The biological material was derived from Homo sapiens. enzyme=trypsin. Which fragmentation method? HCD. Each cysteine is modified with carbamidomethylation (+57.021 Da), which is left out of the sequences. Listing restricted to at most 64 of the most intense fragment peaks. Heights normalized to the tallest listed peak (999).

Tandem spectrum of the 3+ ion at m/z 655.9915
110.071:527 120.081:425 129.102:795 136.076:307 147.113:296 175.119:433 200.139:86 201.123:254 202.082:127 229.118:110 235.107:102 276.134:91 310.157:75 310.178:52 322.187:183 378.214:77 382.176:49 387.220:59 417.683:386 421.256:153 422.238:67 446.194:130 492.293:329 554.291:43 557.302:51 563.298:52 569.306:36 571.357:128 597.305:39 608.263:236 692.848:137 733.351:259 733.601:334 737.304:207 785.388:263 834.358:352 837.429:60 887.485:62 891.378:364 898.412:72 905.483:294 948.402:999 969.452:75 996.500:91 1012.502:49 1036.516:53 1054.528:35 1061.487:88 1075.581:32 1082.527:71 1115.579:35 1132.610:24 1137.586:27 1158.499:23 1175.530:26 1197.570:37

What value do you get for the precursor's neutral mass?
1964.953 Da, i.e. (m/z − 1.00728) × 3.

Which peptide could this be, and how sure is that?
ALHVAPTTNLGGPECCLR
How sure: 99%

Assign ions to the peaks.
110.071 -> immonium H | 175.119 -> y1 | 322.187 -> b3 | 387.220 -> b8-H2O^2+ | 417.683 -> y6^2+ | 421.256 -> b4 | 446.194 -> y7^2+ | 492.293 -> b5 | 608.263 -> y4 | 737.304 -> y5 | 834.358 -> y6 | 891.378 -> y7 | 905.483 -> b9 | 948.402 -> y8 | 1061.487 -> y9 | 1075.581 -> b11 | 1115.579 -> b12-NH3 | 1132.610 -> b12 | 1158.499 -> y10-NH3 | 1175.530 -> y10

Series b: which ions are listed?
b3, b4, b5, b9, b11 and b12.

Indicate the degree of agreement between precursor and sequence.
The expected m/z is 655.9926, making the error -1.7 ppm.